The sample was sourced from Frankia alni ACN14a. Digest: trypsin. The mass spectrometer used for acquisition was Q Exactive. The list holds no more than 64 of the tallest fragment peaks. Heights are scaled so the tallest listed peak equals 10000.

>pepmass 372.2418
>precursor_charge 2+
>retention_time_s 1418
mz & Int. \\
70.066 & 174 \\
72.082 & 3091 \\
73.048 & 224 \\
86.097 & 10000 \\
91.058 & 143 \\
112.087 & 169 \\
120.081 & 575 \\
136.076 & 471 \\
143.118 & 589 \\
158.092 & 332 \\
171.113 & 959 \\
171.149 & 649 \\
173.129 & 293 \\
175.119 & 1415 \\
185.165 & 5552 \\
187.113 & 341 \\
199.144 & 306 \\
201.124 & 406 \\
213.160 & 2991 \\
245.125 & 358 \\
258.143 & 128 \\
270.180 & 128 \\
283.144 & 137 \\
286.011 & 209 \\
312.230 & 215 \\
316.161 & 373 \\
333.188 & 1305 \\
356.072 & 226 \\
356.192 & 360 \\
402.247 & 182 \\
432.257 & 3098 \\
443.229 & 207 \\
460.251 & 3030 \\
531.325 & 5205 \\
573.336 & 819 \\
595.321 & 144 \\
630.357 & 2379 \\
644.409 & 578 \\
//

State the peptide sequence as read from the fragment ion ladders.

At charge 2+, a precursor m/z of 372.2418 gives a neutral mass of 742.469 Da.

In the y series, reading runs from the C-terminus and begins at water plus a proton (19.018):
y1 175.119: +156.101 = R
y3 333.188: +158.069 = a gap that fits A + S, or G + T (order open)
y4 432.257: +99.069 = V
y5 531.325: +99.068 = V
y6 644.409: +113.084 = L/I
Last y ion to MH+: 99.07 = V

b-ion ladder, read starting at the N-terminus, from a single proton (1.007):
b2 213.160: +212.153 = a gap that fits L/I + V (order open)
b3 312.230: +99.070 = V

Reading, N- to C-terminus: VLVV{158.069}R (unresolved stretches are given as masses). L stands for leucine or isoleucine, which have the same mass.

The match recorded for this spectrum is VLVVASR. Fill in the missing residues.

The gap of 158.069 is AS, calculated 158.069.
Calculated mass 742.470 Da; observed 742.469 Da.

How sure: very strong
Peak labels:
imm. V	72.08
imm. L/I	86.10
imm. R-NH3	112.09
int VA-CO	143.12
y1-NH3	158.09
int VA	171.11
int VV-CO	171.15
y1	175.12
a2	185.17
int VV	199.14
b2	213.16
y2-NH3	245.13
int VAS	258.14
int VVA	270.18
b3	312.23
y3-NH3	316.16
y3	333.19
y4	432.26
y5	531.33
y6	644.41